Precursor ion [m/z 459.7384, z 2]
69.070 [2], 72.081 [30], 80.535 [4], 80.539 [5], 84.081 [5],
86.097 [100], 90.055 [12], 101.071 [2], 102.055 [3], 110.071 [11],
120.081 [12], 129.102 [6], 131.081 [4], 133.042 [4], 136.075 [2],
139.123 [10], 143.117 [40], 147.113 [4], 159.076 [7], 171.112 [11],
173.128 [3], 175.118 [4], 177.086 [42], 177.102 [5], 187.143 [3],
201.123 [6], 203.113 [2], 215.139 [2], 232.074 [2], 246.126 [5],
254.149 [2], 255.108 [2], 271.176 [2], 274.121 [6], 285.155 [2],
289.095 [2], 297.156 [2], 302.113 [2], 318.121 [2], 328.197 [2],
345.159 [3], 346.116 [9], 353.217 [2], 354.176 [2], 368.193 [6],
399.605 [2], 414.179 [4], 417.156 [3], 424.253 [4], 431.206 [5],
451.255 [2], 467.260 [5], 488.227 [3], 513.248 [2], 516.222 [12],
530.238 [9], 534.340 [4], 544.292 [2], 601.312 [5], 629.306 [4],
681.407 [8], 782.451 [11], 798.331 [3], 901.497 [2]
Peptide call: AVGGAC[Carbamidomethyl]ILSA - secure
Modified residues: carbamidomethylation on C6; Chemical formula: C38H67N11O13S; Error: -2.0 ppm; Share of listed intensity explained: 64%; Source protein: Large ribosomal subunit protein uL15 (A0A5K4F6K1); Position in protein: 140-149; Measured neutral mass: 917.462 Da; Order not fixed by the main ion series: A1-V2, A5-C6
Explained peaks:
imm(V) 72.081
imm(L/I) 86.097
y1 90.055
imm(C(cam)) 133.042
a2 143.117
y2-H2O 159.076
b2 171.112
internal LS-CO 173.128
y2 177.086
internal LS 201.123
internal AC[Carbamidomethyl] 232.074
internal C[Carbamidomethyl]I-CO 246.126
internal C[Carbamidomethyl]I 274.121
b4 285.155
internal GAC[Carbamidomethyl] 289.095
internal AC[Carbamidomethyl]I 345.159
internal GGAC[Carbamidomethyl] 346.116
a6 488.227
b6 516.222
a7 601.312
b7 629.306

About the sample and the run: In terms of species, the sample is from Schistosoma mansoni. The sample: material: esophageal fragment of adult worm; time: adult, 45 days after mouse infection. The proteins underwent trypsin digestion. MS/MS acquired on Q Exactive HF.